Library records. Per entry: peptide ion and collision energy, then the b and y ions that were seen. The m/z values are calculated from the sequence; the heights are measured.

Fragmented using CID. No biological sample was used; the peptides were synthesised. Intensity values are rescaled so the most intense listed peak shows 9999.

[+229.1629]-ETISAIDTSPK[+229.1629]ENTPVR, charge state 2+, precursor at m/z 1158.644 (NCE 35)
359.213   714 = b1 / 460.260   952 = b2 / 472.288   476 = y4 / 573.345   1190 = b3 / 585.346   238 = y8++ / 586.331   714 = y5
628.862   238 = y9++ / 660.377   1190 = b4 / 679.385   1666 = y10++ / 715.373   476 = y6 / 731.414   2619 = b5 / 736.899   952 = y11++
801.461   238 = b11++ / 828.960   1428 = y13++ / 844.498   3095 = b6 / 865.982   476 = b12++ / 872.476   1666 = y14++ / 923.004   238 = b13++
929.018   714 = y15++ / 959.525   9047 = b7 / 979.541   2380 = y16++ / 1060.572   2619 = b8 / 1071.588   2619 = b16++ / 1072.631   2142 = y7
1147.604   714 = b9 / 1169.684   2619 = y8 / 1244.657   714 = b10 / 1256.716   2619 = y9 / 1357.764   9999 = y10 / 1472.791   2856 = y11
1585.875   1666 = y12 / 1656.912   476 = y13 / 1730.958   952 = b12 / 1743.944   2856 = y14 / 1845.001   476 = b13 / 1946.048   476 = b14
1958.076   476 = y16

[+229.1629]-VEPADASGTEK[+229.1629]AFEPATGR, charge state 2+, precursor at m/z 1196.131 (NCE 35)
458.281   3200 = b2 / 501.278   4799 = y5 / 555.334   200 = b3 / 603.346   300 = y9++ / 626.371   500 = b4 / 630.321   500 = y6
741.398   8998 = b5 / 746.901   200 = y12++ / 772.422   200 = b11++ / 777.389   700 = y7 / 790.418   200 = y13++ / 807.941   100 = b12++
812.435   600 = b6 / 825.936   7001 = y14++ / 848.426   1100 = y8 / 881.475   500 = b13++ / 883.450   400 = y15++ / 899.467   500 = b7
918.968   200 = y16++ / 945.996   700 = b14++ / 956.489   300 = b8 / 967.495   6498 = y17++ / 1030.041   300 = b16++ / 1032.016   1200 = y18++
1057.536   400 = b9 / 1080.565   300 = b17++ / 1109.076   1000 = b18++ / 1186.579   800 = b10 / 1205.684   1600 = y9 / 1334.727   500 = y10
1435.774   400 = y11 / 1492.796   900 = y12 / 1543.837   800 = b11 / 1579.828   900 = y13 / 1614.874   600 = b12 / 1650.865   9999 = y14
1761.942   700 = b13 / 1765.892   400 = y15 / 1836.929   100 = y16 / 1890.985   3300 = b14 / 1933.982   2400 = y17

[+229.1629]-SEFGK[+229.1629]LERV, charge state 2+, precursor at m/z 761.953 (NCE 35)
274.187   1960 = y2 / 317.202   1372 = b1 / 403.230   588 = y3 / 446.245   4707 = b2 / 465.800   196 = y6++ / 504.300   1568 = b5++
516.314   980 = y4 / 539.335   2942 = y7++ / 560.842   1568 = b6++ / 593.313   1372 = b3 / 603.856   1177 = y8++ / 625.363   6664 = b7++
650.335   588 = b4 / 703.414   9999 = b8++ / 873.572   588 = y5 / 930.593   2353 = y6 / 1007.593   1372 = b5 / 1077.662   5883 = y7
1120.677   1177 = b6 / 1206.704   2157 = y8 / 1249.719   6274 = b7

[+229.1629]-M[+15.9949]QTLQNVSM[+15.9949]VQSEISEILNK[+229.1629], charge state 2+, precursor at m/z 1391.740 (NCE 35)
490.319   5000 = y2 / 603.403   7499 = y3 / 716.487   5000 = y4 / 847.455   5000 = b5 / 932.561   9999 = y6 / 961.497   5000 = b6
1045.646   5000 = y7 / 1060.566   7499 = b7 / 1147.598   2500 = b8 / 1174.688   5000 = y8 / 1261.720   7499 = y9 / 1294.633   2500 = b9
1488.847   5000 = y11 / 1722.915   9999 = y13

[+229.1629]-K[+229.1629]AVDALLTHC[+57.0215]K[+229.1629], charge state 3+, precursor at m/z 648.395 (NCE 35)
294.218   200 = b1++ / 329.736   300 = b2++ / 337.186   2300 = y3++ / 376.276   2600 = y1 / 379.270   700 = b3++ / 387.710   1500 = y4++
436.784   7997 = b4++ / 444.252   900 = y5++ / 472.302   3701 = b5++ / 500.794   600 = y6++ / 528.845   9301 = b6++ / 536.306   9999 = y2
585.387   8300 = b7++ / 587.428   500 = b1 / 593.826   500 = y8++ / 635.910   1899 = b8++ / 658.465   100 = b2 / 673.365   5097 = y3
678.879   300 = y10++ / 704.440   1600 = b9++ / 757.534   400 = b3 / 774.413   4699 = y4 / 784.455   1000 = b10++ / 872.561   3000 = b4
887.497   1400 = y5 / 943.598   500 = b5 / 1000.581   400 = y6 / 1056.682   1100 = b6 / 1071.618   1300 = y7 / 1169.766   1100 = b7
1186.645   200 = y8 / 1270.813   700 = b8